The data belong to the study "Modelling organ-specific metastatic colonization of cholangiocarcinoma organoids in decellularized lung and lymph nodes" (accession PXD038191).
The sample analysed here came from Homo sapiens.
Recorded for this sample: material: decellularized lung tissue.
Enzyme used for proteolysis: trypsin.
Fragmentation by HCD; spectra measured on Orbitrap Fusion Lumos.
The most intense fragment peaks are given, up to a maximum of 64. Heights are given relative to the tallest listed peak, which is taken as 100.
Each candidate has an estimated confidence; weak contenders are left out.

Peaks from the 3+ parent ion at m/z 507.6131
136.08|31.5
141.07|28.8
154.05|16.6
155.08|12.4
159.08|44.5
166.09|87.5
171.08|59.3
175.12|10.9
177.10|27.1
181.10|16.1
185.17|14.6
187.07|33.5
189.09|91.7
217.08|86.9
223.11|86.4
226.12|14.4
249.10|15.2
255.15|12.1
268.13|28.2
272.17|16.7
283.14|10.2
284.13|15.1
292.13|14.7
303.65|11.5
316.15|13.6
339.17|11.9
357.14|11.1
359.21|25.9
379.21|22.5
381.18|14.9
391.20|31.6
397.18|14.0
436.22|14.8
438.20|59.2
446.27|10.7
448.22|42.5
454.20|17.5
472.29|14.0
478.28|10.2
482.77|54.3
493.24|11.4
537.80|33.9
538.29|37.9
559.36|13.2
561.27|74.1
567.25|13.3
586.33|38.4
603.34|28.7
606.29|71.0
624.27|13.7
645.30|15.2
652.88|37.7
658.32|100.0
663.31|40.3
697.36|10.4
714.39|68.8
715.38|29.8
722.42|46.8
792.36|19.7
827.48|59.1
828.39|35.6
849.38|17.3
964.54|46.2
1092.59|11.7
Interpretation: SEVLQHIQNLSPR (0.99)
Modifications: none; Formula: C65H109N21O21; Mass error: +4.5 ppm; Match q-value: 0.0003; Protein match: Collagen alpha-6(VI) chain (COL6A6, A6NMZ7); Species: Homo sapiens; Order not fixed by the main ion series: S1-E2
Fragment annotation:
175.12 y(1)+
189.09 a(2)+
217.08 b(2)+
255.15 y(2)-NH3+
272.17 y(2)+
316.15 b(3)+
339.17 b(6)-NH3++
359.21 y(3)+
379.21 int. LQH
472.29 y(4)+
478.28 int. VLQH
482.77 y(8)++
537.80 y(9)-H2O++
538.29 y(9)-NH3++
586.33 y(5)+
603.34 y(10)++
652.88 y(11)++
697.36 y(6)-NH3+
714.39 y(6)+
827.48 y(7)+
964.54 y(8)+
1092.59 y(9)+